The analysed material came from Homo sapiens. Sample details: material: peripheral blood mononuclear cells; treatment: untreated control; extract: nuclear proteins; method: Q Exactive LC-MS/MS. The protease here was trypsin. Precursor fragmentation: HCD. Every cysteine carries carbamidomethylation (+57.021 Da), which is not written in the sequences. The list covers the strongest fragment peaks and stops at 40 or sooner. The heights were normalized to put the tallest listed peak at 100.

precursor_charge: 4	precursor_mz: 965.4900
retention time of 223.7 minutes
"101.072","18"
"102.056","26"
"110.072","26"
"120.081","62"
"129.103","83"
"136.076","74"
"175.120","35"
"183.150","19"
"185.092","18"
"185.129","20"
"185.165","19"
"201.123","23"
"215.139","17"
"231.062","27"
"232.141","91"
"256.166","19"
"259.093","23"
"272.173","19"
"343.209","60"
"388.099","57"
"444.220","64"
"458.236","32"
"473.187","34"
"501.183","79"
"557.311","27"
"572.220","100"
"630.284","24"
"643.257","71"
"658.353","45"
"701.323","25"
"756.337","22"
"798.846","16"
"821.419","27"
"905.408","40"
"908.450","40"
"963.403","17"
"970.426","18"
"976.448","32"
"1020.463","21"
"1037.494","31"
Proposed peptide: EKLCYVGYNIEQEQKLALETTVLVESYTLPDGR, probability 0.90
Monoisotopic mass: 3857.9397 Da | Mass error: -2.3 ppm | Intensity explained: 33% | Bond coverage: 8 of 32 | Source protein: Actin-related protein 2 (ACTR2, P61160) | Location: 218-250 | Protein's organism: Homo sapiens | Order taken from the database: E1-V24, P30-D31
Fragment ions: 101.07 [Q immonium], 102.06 [a1], 136.08 [Y immonium], 175.12 [y1], 232.14 [y2], 444.22 [y4], 557.31 [y5], 658.35 [y6], 821.42 [y7], 908.45 [y8], 1020.46 [y9-NH3], 1037.49 [y9]